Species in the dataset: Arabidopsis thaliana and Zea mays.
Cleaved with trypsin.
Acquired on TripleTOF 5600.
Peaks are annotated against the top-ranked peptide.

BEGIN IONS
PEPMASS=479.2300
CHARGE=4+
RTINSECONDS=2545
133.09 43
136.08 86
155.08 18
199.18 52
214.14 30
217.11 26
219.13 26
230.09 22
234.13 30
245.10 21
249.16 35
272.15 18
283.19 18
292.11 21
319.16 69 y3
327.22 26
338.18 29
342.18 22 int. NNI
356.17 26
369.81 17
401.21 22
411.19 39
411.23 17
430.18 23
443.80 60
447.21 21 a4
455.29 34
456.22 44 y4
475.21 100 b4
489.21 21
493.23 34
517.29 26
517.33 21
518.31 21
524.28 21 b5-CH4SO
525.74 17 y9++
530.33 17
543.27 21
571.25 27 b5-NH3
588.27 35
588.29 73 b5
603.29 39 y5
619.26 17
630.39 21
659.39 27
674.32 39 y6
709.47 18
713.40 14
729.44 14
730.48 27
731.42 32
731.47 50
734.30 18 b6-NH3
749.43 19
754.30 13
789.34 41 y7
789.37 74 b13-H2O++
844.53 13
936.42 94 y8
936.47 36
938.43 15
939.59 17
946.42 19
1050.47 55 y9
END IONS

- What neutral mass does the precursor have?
  Subtract 1.00728 from the m/z and multiply the result by 4: 1912.891 Da.

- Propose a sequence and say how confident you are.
  M(+15.99)VNNIYLNFDAFHGDK [firm, 99%]

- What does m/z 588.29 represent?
  The signal at m/z 588.29 is annotated b5: the first 5 residues (MVNNI), charge 1+.

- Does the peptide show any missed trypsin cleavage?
  No, none.

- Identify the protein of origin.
  Ricin B-like lectin R40C1 (R40C1_1, A0A317YG24, Zea mays), residues 333 to 348; number of other genes with the same peptide: 8.

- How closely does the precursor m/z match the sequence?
  Calculation gives m/z 479.2267, hence an error of +6.8 ppm.